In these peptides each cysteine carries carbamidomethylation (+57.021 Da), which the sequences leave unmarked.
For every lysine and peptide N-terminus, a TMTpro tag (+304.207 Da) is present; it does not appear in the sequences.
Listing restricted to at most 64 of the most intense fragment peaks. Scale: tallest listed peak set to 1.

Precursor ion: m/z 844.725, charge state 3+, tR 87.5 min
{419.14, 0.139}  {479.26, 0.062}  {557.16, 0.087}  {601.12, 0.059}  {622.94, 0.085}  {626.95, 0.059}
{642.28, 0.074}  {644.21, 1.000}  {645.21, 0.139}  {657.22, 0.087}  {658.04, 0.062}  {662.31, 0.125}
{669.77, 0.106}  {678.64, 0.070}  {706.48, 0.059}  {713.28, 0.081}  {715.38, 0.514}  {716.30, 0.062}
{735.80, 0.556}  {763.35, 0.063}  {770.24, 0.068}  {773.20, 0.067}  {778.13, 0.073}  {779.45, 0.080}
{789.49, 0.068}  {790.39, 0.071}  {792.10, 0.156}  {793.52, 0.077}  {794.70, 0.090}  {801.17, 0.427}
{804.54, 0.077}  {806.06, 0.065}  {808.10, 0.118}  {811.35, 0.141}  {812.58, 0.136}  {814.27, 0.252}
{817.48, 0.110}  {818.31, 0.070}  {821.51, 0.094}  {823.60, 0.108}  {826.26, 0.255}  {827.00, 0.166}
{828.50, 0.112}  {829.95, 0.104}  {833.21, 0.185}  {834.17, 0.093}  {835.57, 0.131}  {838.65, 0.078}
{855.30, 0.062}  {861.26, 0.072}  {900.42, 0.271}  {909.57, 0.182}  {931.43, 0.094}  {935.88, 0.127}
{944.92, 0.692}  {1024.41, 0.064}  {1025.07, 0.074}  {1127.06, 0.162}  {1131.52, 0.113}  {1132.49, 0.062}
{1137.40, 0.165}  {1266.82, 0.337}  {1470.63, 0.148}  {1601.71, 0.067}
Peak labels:
mz,ion
644.21,y_6
715.38,y_7 +A
931.43,y_9 +SE
419.14,b_1 +N
861.26,b_5
1024.41,b_6 +Y
1137.40,b_7 +L
662.31,b_9++ +EG
1470.63,b_10 +M[Oxidation]
735.80,b_10++
1601.71,b_11 +M
801.17,b_11++
909.57,b_13++ +SE
944.92,b_14++ +A
1127.06,b_18++
826.26,y_8-H2O
900.42,b_13-H2O++
935.88,b_14-H2O++
1266.82,b_8 or y_12
645.21,y_6 13C
716.30,y_7 13C
First choice: NPTDEYLEGM[Oxidation]MSEAPGPINF [very likely]
Mods: oxidation on M10 | Intensity explained: 58% | Bond coverage: 10 of 19 | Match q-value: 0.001 | Order taken from the database: P2-E5, E8-G9, S12-E13, P15-I18, N19-F20

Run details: The origin of the sample is Homo sapiens. Protein digestion was performed with trypsin. Fragment spectra were generated by CID and measured on Orbitrap Fusion Lumos. Fragments were measured at unit resolution, so match them within 0.5 m/z.